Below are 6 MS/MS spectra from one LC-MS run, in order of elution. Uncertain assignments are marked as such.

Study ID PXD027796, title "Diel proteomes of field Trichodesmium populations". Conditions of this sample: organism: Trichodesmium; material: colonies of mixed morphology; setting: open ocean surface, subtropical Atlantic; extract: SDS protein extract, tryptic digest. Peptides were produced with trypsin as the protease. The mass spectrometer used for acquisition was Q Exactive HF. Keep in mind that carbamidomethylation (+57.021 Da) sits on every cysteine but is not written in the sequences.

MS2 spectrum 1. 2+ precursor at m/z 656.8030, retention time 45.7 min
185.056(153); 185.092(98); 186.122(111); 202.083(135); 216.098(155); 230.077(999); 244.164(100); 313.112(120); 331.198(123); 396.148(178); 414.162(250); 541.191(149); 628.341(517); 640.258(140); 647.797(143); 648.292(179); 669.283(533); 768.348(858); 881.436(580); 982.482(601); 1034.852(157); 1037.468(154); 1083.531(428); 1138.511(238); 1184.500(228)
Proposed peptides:
* DNTTIVAEGNEK with a sodium ion in place of a proton (+21.982 Da); the site is not settled: high
Assigned peaks: 669.283 is y(6) | 768.348 is y(7) | 881.436 is y(8) | 982.482 is y(9) | 1083.531 is y(10) | 230.077 is b(2) | 313.112 is b(3)-18 | 414.162 is b(4)-18 | 202.083 is a(2) | 647.797 is parent-18(2+) | 648.292 is parent-17(2+) | 216.098 is NT internal

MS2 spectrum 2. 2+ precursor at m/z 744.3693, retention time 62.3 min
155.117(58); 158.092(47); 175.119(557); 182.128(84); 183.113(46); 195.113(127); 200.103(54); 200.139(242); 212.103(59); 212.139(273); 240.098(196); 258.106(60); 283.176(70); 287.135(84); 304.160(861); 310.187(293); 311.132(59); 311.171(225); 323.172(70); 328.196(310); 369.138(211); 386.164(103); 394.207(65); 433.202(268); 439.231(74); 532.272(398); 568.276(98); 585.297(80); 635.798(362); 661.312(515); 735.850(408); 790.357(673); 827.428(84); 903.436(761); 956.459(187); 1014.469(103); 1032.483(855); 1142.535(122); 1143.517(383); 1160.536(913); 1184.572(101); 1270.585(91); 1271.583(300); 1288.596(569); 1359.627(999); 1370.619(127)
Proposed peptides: unidentified

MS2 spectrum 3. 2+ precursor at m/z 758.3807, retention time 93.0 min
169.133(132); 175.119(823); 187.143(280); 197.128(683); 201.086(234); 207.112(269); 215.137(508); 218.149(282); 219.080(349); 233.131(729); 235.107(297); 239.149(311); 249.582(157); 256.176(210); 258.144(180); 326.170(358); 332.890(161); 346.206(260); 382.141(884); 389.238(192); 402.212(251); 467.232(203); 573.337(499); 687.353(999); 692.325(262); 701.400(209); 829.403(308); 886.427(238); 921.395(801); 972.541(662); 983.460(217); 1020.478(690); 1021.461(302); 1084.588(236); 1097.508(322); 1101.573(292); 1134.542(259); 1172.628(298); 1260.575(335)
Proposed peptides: unidentified

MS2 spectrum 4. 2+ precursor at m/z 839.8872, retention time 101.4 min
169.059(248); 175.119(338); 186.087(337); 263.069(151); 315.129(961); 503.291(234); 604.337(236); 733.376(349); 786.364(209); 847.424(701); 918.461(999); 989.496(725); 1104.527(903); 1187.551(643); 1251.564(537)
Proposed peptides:
* ANELM(ox)DAANETGSAIR: very high
Bond coverage: 11 of 15 | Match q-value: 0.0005 | Termini: one end was not made by the enzyme | Residues whose order the peaks leave open: A1-N2, G12-I15
Assigned peaks: 175.119 is y(1) | 503.291 is y(5) | 604.337 is y(6) | 733.376 is y(7) | 847.424 is y(8) | 918.461 is y(9) | 989.496 is y(10) | 1104.527 is y(11) | 1251.564 is y(12) | 186.087 is b(2) | 315.129 is b(3) | 169.059 is b(2)-17 | 263.069 is M(ox)D internal

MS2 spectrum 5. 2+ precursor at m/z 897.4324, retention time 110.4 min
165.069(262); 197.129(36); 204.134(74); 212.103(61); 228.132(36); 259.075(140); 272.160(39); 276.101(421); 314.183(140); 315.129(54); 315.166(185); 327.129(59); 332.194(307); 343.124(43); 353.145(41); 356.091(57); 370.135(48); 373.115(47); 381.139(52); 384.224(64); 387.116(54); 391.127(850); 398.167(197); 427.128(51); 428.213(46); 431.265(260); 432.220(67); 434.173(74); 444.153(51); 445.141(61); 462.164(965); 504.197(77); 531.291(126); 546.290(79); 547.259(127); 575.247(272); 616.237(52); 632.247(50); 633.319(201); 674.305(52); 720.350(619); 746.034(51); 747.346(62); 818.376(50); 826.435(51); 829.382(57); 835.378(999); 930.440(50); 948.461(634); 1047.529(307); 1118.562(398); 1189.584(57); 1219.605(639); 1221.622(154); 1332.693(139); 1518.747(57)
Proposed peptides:
* M(ox)QDAITAVIN(deam)SSDVQGK: very high
Bond coverage: 14 of 16 | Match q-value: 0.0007 | Residues whose order the peaks leave open: M1-Q2, G16-K17
Assigned peaks: 204.134 is y(2) | 332.194 is y(3) | 431.265 is y(4) | 546.290 is y(5) | 633.319 is y(6) | 720.350 is y(7) | 835.378 is y(8) | 948.461 is y(9) | 1047.529 is y(10) | 1118.562 is y(11) | 1219.605 is y(12) | 1332.693 is y(13) | 1518.747 is y(15) | 276.101 is b(2) | 391.127 is b(3) | 462.164 is b(4) | 575.247 is b(5) | 314.183 is y(3)-18 | 315.166 is y(3)-17 | 930.440 is y(9)-18 | 212.103 is b(2)-64 | 259.075 is b(2)-17 | 327.129 is b(3)-64 | 373.115 is b(3)-18 | 398.167 is b(4)-64 | 444.153 is b(4)-18 | 445.141 is b(4)-17 | 829.382 is b(8)-17 | 228.132 is VQ internal | 272.160 is TAV internal | 315.129 is QDA internal | 428.213 is QDAI internal

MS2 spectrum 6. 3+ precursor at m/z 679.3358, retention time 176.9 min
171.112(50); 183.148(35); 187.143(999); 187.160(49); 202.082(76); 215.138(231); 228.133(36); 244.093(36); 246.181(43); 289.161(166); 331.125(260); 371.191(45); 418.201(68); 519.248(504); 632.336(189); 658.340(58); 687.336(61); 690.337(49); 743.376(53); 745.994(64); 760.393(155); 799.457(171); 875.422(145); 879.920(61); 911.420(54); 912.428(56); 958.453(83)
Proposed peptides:
* NLSTEIKDIM(ox)DQISE(me)GGR: very low
Assigned peaks: 289.161 is y(3) | 519.248 is y(5) | 632.336 is y(6) | 760.393 is y(7) | 875.422 is y(8) | 228.133 is b(2) | 658.340 is b(6) | 743.376 is y(7)-17 | 958.453 is y(9)-64